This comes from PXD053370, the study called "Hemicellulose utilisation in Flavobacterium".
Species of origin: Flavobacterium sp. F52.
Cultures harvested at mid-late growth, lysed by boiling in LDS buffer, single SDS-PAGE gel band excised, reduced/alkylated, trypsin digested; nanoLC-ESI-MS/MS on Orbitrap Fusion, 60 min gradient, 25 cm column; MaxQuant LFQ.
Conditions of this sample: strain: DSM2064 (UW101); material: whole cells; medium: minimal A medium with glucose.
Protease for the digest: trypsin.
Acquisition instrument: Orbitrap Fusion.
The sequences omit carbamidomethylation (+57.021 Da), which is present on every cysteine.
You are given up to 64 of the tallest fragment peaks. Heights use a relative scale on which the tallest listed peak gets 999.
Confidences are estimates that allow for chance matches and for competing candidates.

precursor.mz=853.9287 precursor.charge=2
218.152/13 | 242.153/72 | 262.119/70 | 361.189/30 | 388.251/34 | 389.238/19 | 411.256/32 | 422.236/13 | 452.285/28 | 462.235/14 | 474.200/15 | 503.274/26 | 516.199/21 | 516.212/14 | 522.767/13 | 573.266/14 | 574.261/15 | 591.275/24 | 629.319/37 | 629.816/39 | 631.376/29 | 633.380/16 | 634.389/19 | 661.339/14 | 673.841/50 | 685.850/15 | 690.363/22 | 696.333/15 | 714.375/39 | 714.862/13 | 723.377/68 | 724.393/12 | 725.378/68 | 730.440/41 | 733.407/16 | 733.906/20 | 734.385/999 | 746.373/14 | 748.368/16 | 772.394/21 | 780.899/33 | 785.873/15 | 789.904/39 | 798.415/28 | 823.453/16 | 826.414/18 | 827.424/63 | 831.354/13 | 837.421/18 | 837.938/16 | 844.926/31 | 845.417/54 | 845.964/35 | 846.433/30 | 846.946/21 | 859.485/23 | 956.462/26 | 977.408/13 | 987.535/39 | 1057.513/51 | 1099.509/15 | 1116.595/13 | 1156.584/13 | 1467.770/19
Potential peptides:
  FNVTEEQEVKDAVAK [very strong, 99%]
Modifications: none; Chemical formula: C74H119N19O27; Calculated monoisotopic mass: 1705.8523 Da; Matched intensity: 25%; Bond coverage: 11 of 14; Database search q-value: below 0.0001; Order not shown by the fragments: F1-N2, A12-V13, A14-K15
Peak annotations: y2 (218.15) | b2 (262.12) | b3 (361.19) | y4 (388.25) | b4 (462.24) | y5 (503.27) | b5-H2O (573.27) | b5-NH3 (574.26) | b5 (591.28) | y6 (631.38) | y12(2+) (673.84) | y13-H2O(2+) (714.38) | y13-NH3(2+) (714.86) | y13(2+) (723.38) | y7 (730.44) | b7-NH3 (831.35) | p-H2O(2+) (844.93) | p-NH3(2+) (845.42) | y8 (859.49) | b8 (977.41) | y9 (987.54) | y10 (1116.60)